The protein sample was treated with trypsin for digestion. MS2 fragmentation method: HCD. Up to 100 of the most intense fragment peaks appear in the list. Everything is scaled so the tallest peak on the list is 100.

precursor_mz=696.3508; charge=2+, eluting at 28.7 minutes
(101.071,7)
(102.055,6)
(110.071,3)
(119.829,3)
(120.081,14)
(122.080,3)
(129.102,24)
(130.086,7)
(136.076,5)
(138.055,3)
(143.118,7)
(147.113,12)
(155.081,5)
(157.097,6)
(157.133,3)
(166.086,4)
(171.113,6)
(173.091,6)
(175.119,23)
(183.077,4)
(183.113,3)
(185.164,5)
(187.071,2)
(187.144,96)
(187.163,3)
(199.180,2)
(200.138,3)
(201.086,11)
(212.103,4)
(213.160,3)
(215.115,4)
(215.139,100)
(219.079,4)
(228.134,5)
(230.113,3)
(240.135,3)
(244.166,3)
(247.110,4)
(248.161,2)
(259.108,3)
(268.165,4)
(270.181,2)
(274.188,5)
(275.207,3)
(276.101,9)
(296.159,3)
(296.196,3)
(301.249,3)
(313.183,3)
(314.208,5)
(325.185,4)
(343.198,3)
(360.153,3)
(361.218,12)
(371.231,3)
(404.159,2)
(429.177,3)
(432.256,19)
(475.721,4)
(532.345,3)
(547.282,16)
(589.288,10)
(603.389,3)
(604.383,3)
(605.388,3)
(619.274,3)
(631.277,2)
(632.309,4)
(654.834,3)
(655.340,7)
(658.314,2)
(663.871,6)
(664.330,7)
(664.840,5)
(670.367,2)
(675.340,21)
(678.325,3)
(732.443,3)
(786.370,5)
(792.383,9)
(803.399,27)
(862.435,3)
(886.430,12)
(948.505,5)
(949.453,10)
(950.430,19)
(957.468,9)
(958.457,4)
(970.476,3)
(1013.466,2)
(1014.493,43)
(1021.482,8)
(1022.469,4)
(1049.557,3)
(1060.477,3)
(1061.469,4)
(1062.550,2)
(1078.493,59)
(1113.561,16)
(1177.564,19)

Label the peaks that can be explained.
[(101.071, "immonium Q"), (129.102, "internal VG-28"), (157.097, "internal VG"), (175.119, "y1"), (185.164, "internal LV-28"), (187.071, "internal DA"), (187.144, "a2"), (213.160, "internal LV"), (215.139, "b2"), (219.079, "internal AM[Oxidation]"), (228.134, "internal VGA"), (270.181, "internal LVG"), (274.188, "y2"), (276.101, "internal M[Oxidation]Q"), (296.196, "b3-18"), (314.208, "b3"), (361.218, "y3"), (371.231, "b4"), (404.159, "internal M[Oxidation]QQ"), (432.256, "y4"), (475.721, "y8(2+)"), (547.282, "y5"), (589.288, "y11(2+)"), (658.314, "y6-17"), (675.340, "y6"), (786.370, "y7-17"), (803.399, "y7"), (950.430, "y8"), (957.468, "y9-64"), (1013.466, "b10-18"), (1014.493, "y10-64"), (1060.477, "y10-18"), (1061.469, "y10-17"), (1078.493, "y10"), (1113.561, "y11-64"), (1177.564, "y11")]

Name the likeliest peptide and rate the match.
TLVGAM[Oxidation]QQDASVR (0.99)